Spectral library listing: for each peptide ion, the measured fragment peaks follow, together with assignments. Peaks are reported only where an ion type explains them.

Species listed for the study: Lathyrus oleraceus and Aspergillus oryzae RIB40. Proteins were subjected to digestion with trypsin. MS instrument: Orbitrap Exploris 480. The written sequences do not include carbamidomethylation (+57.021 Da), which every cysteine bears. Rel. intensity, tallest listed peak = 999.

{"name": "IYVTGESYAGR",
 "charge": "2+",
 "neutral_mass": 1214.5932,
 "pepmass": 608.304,
 "mass": [136.076, 201.124, 249.160, 277.155, 553.277, 739.337, 840.386, 939.452, 1102.518],
 "abundance": [416, 102, 815, 632, 194, 531, 999, 870, 207],
 "assignment": ["imm Y", "int. VT", "a2", "b2", "y5", "y7", "y8", "y9", "y10"]}
Certainty: 99%

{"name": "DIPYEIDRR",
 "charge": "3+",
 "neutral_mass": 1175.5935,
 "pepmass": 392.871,
 "mass": [136.076, 166.114, 175.120, 201.123, 229.119, 233.129, 261.124, 316.834, 331.221, 344.691, 390.166, 426.222, 466.241, 474.748, 618.270, 671.351],
 "abundance": [132, 97, 146, 845, 106, 104, 81, 274, 135, 77, 44, 239, 61, 999, 66, 51],
 "assignment": ["imm Y", "y2²⁺", "y1", "a2", "b2", "int. PY-CO", "int. PY", "y7³⁺", "y2", "y5²⁺", "int. PYE", "y6²⁺", "y7-NH3²⁺", "y7²⁺", "b5", "y5-NH3"]}
Certainty: 99%

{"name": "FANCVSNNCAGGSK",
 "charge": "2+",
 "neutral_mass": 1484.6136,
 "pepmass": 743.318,
 "mass": [120.081, 129.103, 219.114, 333.155, 579.259, 693.287, 807.333, 894.377, 993.444, 1153.486],
 "abundance": [317, 137, 231, 125, 162, 160, 196, 999, 383, 182],
 "assignment": ["imm F", "y1-H2O", "b2", "b3", "y6", "y7", "y8", "y9", "y10", "y11"]}
Certainty: 90%